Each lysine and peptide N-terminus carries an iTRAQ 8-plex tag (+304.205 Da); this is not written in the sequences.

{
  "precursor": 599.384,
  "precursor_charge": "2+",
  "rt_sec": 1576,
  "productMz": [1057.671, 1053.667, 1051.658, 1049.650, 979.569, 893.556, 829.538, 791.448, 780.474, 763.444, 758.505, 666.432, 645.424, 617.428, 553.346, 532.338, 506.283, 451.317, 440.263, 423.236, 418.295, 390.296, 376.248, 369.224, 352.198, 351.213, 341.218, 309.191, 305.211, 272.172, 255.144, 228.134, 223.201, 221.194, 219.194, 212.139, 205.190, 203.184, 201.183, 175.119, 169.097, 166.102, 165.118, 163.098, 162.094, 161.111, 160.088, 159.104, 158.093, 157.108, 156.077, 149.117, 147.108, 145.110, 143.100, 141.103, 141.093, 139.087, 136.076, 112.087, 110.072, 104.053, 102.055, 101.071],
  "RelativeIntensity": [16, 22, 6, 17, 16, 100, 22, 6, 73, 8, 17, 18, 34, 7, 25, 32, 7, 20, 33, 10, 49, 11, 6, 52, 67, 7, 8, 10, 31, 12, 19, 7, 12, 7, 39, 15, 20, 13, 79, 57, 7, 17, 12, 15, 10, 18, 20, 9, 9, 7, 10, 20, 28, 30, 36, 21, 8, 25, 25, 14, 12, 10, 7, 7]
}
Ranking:
  INLIAPPR (0.99)
Elemental formula: C48[13C]7H96N15[15N]O13 | Calculated mass: 1196.7548 Da | Intensity explained: 45% | Cleavages seen: 7 of 7 | Measured neutral mass: 1196.753 Da
Fragment ions:
m/z 112.087: immonium R-NH3
m/z 157.108: y1-H2O
m/z 158.093: y1-NH3
m/z 175.119: y1
m/z 255.144: y2-NH3
m/z 272.172: y2
m/z 305.211: intact tag
m/z 341.218: int NLI
m/z 351.213: y3-H2O
m/z 352.198: y3-NH3
m/z 369.224: y3
m/z 390.296: a1
m/z 418.295: b1
m/z 423.236: y4-NH3
m/z 440.263: y4
m/z 532.338: b2
m/z 553.346: y5
m/z 617.428: a3
m/z 645.424: b3
m/z 666.432: y6
m/z 758.505: b4
m/z 763.444: y7-NH3
m/z 780.474: y7
m/z 829.538: b5

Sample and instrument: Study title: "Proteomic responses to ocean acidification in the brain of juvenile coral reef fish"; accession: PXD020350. Sample source (organism): Acanthochromis polyacanthus. Recorded for this sample: material: whole brain; time: juvenile, 5 weeks old; extract: protein, tryptic peptides, SCX fractionated; mixed channels: control and elevated CO2 (short-term, long-term, inter-generational) for sensitive and tolerant parental phenotypes. Peptides were generated by digestion with trypsin. The mass spectrometer was Q Exactive HF.